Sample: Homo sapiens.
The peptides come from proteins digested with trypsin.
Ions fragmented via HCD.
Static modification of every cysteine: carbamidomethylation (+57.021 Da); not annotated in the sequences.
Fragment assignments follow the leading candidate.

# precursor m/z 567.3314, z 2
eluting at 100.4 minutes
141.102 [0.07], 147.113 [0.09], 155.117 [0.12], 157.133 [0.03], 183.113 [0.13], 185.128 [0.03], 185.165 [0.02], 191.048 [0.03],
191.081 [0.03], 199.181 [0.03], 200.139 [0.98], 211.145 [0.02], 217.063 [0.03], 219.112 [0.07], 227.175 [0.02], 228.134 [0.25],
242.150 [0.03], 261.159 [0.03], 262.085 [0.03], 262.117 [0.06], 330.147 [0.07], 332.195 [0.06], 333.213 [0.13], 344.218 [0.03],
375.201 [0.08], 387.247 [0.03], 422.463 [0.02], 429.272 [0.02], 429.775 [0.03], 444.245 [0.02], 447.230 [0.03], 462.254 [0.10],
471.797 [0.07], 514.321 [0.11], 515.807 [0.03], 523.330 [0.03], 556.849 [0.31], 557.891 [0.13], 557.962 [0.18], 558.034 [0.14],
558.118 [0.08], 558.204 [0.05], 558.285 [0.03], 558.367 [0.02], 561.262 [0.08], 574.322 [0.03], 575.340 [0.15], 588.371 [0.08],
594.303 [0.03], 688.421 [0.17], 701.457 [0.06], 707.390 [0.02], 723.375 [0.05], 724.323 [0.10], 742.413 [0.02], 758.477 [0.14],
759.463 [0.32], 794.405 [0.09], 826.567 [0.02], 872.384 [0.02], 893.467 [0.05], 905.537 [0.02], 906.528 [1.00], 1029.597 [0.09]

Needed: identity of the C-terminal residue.
Lysine, symbol K.

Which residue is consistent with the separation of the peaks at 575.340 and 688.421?
Observed difference: 113.081. Matching residue: leucine or isoleucine (L/I). Residue mass: 113.084.

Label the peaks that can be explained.
y1 = 147.113, y3 = 333.213, y4 = 462.254, y5 = 575.340, y6 = 688.421, y7 = 759.463, y8 = 906.528, b2 = 228.134, b3 = 375.201, y4-H2O = 444.245, a2 = 200.139, internal-AI-CO = 157.133, internal-AI = 185.128, internal-IL-CO = 199.181, internal-FA = 219.112, internal-IL = 227.175, internal-IF = 261.159, internal-IFA = 332.195

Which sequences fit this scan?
{"NIFAILQ(deam)SVK": 0.99}

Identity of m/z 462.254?
m/z 462.254: y4, the last 4 residues (QSVK), charge 1+.

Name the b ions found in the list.
b2 and b3.

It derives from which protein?
Parafibromin (CDC73, Q6P1J9), residues 248 to 257.